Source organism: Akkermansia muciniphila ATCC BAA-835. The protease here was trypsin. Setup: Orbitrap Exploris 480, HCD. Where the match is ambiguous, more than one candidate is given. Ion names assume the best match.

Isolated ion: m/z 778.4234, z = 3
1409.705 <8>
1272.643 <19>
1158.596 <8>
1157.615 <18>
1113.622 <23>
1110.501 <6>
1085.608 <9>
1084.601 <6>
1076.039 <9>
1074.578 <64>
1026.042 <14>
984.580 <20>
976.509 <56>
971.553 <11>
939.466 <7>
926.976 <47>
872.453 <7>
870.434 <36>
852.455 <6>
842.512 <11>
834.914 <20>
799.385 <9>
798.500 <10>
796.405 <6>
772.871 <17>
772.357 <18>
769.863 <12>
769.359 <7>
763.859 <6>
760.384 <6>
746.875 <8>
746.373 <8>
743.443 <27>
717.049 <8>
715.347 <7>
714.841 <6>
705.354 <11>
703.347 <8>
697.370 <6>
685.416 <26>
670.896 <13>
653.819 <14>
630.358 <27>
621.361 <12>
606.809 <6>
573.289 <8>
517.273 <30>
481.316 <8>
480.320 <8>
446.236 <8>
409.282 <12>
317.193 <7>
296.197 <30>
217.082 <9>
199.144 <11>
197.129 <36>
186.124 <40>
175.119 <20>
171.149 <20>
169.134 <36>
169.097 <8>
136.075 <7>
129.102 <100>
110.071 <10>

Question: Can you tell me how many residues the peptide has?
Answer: 23 residues in total.

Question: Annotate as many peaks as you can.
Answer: 110.071 = Imm-H | 169.097 = b2-NH3+ | 169.134 = int(PV-CO) | 171.149 = int(VV-CO) | 175.119 = y1+ | 186.124 = b2+ | 197.129 = int(PV) | 199.144 = int(VV) | 296.197 = int(PVV) | 317.193 = y3+ | 409.282 = int(PVVL) | 446.236 = y4+ | 480.320 = int(PVVLA) | 481.316 = b5+ | 517.273 = y5+ | 630.358 = y6+ | 705.354 = y13++ | 743.443 = y7+ | 746.373 = b15++ | 746.875 = y14-H2O++ | 834.914 = y16++ | 842.512 = y8+ | 852.455 = b17++ | 870.434 = y17++ | 926.976 = y18++ | 971.553 = y9+ | 976.509 = y19++ | 1026.042 = y20++ | 1074.578 = y21++ | 1157.615 = y11+ | 1272.643 = y12+ | 1409.705 = y13+

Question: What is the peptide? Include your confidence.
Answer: GKPVVLAASTHDGEEVLIAEAAR
Est. probability: 99%
Competing matches: none close
Likely interfering peptide: SEVKEWLPVWKR (2+, m/z 778.93): 217.082 = b2+ | 573.289 = b5+ | 685.416 = y5+ | 798.500 = y6+ | 872.453 = b7+ | 984.580 = y7+ | 1113.622 = y8+